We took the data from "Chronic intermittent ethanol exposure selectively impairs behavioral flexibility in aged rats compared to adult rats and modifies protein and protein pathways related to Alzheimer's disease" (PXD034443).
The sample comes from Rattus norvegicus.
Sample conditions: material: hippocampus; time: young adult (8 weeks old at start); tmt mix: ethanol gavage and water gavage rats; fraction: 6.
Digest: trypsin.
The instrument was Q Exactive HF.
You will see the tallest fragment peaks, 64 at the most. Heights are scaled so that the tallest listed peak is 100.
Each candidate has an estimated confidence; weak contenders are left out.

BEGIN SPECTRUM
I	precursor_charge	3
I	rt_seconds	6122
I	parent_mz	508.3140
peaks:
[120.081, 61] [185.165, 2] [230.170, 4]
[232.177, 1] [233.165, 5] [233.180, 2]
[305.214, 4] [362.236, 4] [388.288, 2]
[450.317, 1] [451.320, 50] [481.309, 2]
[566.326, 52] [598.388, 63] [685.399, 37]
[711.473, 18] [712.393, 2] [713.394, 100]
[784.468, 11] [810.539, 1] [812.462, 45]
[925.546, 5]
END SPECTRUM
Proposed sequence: [TMTpro]-GFGFVLFK[TMTpro] - firm
PTMs: a TMTpro tag on the N-terminus and a TMTpro tag on K8
Formula: C64[13C]14H117N11[15N]4O15
Calculated mass: 1521.9205 Da
Precursor mass error: -0.2 ppm
Cleavages seen: 6 of 7
Identified fragments:
mz,ion
120.081,imm. F
305.214,tag ion
362.236,b1
451.320,y1
481.309,a2
566.326,b3
598.388,y2
685.399,a4
711.473,y3
713.394,b4
784.468,a5
810.539,y4
812.462,b5
925.546,b6